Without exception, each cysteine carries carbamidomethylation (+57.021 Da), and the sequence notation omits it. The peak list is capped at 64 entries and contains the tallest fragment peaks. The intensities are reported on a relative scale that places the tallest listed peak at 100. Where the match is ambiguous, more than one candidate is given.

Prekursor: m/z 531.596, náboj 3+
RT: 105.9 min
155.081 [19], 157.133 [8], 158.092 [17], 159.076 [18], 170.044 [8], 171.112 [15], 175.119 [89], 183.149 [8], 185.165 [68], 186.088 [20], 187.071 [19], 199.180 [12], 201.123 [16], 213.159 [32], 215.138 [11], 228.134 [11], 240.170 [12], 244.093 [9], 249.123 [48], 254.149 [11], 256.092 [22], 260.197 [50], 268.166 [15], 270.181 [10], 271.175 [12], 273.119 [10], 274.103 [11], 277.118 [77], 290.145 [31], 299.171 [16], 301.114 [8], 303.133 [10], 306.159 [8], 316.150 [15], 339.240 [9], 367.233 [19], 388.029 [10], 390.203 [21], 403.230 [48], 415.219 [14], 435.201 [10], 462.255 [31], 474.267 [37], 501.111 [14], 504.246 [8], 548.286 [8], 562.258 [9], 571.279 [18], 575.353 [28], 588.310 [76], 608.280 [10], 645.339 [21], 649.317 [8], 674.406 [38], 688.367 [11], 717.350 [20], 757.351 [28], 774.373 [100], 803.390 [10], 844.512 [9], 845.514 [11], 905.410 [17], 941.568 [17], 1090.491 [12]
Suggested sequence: FEILGGAMGENALDR
Confidence in the match: 99%
Modified residues: none
Calculated mass: 1591.7664 Da
Share of listed intensity explained: 55%
Backbone bonds with an ion: 11 of 14
Species: Ruegeria pomeroyi
Matched peaks: y1-17 158.092, int. GE-28 159.076, int. LG 171.112, y1 175.119, int. NA 186.088, int. GE 187.071, int. LGG 228.134, int. EN 244.093, a2 249.123, y2-17 273.119, b2 277.118, y2 290.145, int. NAL 299.171, int. GEN 301.114, b3 390.203, y3 403.230, y4 474.267, y5-17 571.279, y5 588.310, b7 688.367, y6 717.350, y7-17 757.351, y7 774.373, y8 905.410, y11 1090.491
Looks chimeric with: VLGSEYPGIVISDIK (3+, m/z 530.63): b2 213.159, y2 260.197, b3 270.181, y4 462.255, b6 649.317, y6 674.406, b8 803.390, y8 844.512, y9 941.568

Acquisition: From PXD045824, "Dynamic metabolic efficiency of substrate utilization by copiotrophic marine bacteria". The study covers Alteromonas macleodii and Ruegeria pomeroyi DSS-3. Sample details: strain: DSS-3; material: cells; medium: acetate. Cleaved with trypsin. Acquisition was done on Orbitrap Fusion.